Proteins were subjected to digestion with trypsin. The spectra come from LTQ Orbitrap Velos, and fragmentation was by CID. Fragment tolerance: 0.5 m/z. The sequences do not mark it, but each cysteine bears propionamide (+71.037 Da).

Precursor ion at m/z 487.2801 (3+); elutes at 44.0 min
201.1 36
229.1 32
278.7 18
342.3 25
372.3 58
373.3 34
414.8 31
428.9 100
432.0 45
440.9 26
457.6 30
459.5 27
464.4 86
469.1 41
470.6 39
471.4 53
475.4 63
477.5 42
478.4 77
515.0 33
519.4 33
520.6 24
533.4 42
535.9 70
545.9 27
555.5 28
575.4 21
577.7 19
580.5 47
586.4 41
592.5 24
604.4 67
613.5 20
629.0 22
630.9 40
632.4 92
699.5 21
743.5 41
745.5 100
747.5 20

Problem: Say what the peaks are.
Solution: 533.4 y5; 604.4 y6; 440.9 y8²⁺; 580.5 b5; 743.5 b6; 372.3 b6²⁺; 428.9 b7²⁺; 464.4 b8²⁺; 515.0 b9²⁺; 629.0 b11²⁺; 699.5 y7-H2O; 555.5 b10-H2O²⁺

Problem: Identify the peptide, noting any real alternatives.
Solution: RNPIVYLATVEGK
Conf.: confident

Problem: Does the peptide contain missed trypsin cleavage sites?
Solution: 1 found, after R1.